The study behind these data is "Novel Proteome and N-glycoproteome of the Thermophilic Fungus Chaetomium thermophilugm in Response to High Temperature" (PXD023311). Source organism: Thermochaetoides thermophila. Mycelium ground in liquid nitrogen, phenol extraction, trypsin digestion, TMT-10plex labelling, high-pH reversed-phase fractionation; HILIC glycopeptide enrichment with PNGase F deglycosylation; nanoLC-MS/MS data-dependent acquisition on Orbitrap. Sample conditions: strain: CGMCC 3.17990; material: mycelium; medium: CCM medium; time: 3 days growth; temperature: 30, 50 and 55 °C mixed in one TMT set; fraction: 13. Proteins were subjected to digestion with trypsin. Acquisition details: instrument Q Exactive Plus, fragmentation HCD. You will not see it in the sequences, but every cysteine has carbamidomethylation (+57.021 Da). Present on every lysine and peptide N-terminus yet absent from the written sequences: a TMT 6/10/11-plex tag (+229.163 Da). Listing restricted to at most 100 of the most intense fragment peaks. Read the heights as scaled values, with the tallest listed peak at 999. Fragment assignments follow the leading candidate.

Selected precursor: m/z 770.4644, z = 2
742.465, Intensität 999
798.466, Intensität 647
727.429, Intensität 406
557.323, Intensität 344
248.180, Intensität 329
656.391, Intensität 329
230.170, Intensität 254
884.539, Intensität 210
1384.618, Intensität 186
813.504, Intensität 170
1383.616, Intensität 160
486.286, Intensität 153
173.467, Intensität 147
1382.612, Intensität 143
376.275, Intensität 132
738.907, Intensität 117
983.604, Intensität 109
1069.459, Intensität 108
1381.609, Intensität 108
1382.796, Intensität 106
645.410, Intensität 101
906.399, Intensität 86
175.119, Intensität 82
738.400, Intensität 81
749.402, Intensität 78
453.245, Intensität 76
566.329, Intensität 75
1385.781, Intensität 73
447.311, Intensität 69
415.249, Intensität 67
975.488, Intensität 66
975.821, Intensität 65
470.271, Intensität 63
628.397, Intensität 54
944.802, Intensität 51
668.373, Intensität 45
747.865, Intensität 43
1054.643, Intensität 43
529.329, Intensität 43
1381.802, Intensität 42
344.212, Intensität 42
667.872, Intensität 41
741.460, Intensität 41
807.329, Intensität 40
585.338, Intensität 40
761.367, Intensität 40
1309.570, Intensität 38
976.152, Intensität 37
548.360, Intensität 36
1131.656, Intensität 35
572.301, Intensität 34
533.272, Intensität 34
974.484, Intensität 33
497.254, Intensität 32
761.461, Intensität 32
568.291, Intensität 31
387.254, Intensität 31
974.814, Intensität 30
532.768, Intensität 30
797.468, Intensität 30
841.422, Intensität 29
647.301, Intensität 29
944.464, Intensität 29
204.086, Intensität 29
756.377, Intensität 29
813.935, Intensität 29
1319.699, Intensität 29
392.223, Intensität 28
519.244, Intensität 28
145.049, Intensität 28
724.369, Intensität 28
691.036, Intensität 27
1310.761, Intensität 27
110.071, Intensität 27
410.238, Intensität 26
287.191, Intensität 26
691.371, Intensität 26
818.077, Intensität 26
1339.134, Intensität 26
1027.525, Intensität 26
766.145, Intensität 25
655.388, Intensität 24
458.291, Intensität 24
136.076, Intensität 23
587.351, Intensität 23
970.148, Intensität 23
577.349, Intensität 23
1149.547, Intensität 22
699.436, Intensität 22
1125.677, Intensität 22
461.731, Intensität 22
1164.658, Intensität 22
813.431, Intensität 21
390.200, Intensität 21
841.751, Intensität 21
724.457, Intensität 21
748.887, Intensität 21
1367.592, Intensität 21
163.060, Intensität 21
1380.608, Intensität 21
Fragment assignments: 376.275 y1 +K, 447.311 y2 +A, 548.360 y3 +T, 645.410 y4 +P, 742.465 y5 +P, 813.504 y6 +A, 884.539 y7 +A, 983.604 y8 +V, 1054.643 y9 +A, 1125.677 y10 +A, 287.191 b1 +G, 344.212 b2 +G, 415.249 b3 +A, 486.286 b4 +A, 557.323 b5 +A, 656.391 b6 +V, 727.429 b7 +A, 798.466 b8 +A, 1164.658 b12, 724.457 y5-H2O, 387.254 a3, 458.291 a4, 529.329 a5, 628.397 a6, 699.436 a7, 761.461 p-H2O^2+, 230.170 cleaved tag
Plausible peptides:
1. GGAAAVAAPPTAK [99%]
PTMs: only the fixed ones; Formula: C63[13C]8H120N16[15N]2O19; Error: -2.8 ppm; Matched intensity: 54%; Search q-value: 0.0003
Likely co-fragmented peptide: CEQCVYPPTR, 2+, precursor 769.87. Ions: 175.119 y1, 470.271 y4, 519.244 b2, 647.301 b3, 807.329 b4, 906.399 b5, 1069.459 b6